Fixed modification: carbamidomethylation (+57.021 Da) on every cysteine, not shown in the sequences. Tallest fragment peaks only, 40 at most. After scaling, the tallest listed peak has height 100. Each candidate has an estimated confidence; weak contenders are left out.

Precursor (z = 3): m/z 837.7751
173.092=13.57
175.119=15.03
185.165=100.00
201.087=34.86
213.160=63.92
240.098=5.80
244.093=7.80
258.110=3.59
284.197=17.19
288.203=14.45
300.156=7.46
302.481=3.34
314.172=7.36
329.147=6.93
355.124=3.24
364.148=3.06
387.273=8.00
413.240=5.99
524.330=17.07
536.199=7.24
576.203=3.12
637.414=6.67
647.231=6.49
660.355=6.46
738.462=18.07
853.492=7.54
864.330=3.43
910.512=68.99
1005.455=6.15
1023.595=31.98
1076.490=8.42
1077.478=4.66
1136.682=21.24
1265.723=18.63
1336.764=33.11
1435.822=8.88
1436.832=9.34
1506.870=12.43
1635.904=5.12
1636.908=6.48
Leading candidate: LVAEQDGYEAVAELLGDTLHVIR, 99%
Modified residues: none; Chemical formula: C111H179N29O37; Error: +0.7 ppm; Explained intensity: 94%; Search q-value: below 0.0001; Residues the ladder does not order: L1-V2, Q5-Y8
Fragment annotation:
m/z 175.119: y1
m/z 288.203: y2
m/z 387.273: y3
m/z 524.330: y4
m/z 637.414: y5
m/z 738.462: y6
m/z 853.492: y7
m/z 910.512: y8
m/z 1023.595: y9
m/z 1136.682: y10
m/z 1265.723: y11
m/z 1336.764: y12
m/z 1435.822: y13
m/z 1506.870: y14
m/z 1635.904: y15
m/z 213.160: b2
m/z 284.197: b3
m/z 413.240: b4
m/z 1005.455: b9
m/z 1076.490: b10
m/z 185.165: a2
m/z 173.092: int(AE-CO)
m/z 201.087: int(AE)
m/z 240.098: int(EQ-H2O)
m/z 244.093: int(QD)
m/z 258.110: int(EQ)
m/z 300.156: int(VAE)
m/z 314.172: int(AEL)
m/z 329.147: int(AEQ)
m/z 364.148: int(YEA)
m/z 1436.832: y13 M+1
m/z 1636.908: y15 M+1

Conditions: Sample origin: Microbacterium sp. Sample conditions: strain: HG3. Protease for the digest: trypsin. The peptides were measured on Q Exactive HF.